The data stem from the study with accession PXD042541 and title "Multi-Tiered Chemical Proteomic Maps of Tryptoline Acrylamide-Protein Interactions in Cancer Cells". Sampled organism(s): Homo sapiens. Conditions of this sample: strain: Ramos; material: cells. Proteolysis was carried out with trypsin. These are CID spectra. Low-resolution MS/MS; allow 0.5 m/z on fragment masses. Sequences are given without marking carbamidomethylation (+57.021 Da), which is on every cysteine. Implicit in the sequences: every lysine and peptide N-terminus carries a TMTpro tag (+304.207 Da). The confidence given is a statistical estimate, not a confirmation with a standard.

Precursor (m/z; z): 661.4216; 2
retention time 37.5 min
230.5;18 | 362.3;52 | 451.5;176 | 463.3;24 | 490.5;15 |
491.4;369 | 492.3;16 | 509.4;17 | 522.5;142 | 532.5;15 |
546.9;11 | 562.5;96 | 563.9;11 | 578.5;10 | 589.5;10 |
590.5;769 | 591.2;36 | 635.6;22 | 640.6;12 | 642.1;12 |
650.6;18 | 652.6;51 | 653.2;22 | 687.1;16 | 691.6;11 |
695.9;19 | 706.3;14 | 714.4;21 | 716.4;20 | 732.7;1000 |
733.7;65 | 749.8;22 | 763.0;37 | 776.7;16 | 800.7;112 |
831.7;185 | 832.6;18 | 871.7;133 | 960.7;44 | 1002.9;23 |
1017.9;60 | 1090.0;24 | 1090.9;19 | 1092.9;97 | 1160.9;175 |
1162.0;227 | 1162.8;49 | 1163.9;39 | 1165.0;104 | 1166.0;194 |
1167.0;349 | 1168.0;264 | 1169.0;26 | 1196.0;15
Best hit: GEVPLAK - confident
Mods: only the fixed ones
Calculated monoisotopic mass: 1320.8262 Da
Precursor error: +1.8 ppm
Cleavages seen: 6 of 6
From protein: Raftlin (RFTN1, Q14699)
Residues: 229-235
Neutral mass: 1320.829 Da
Residues whose order the peaks leave open: none
Peak assignments: 362.3: b1, 451.5: y1, 463.3: a2, 491.4: b2, 492.3: b2 isotope, 522.5: y2, 562.5: a3, 590.5: b3, 635.6: y3, 652.6: precursor-H2O++, 732.7: y4, 733.7: y4 isotope, 800.7: b5, 831.7: y5, 832.6: y5 isotope, 871.7: b6, 960.7: y6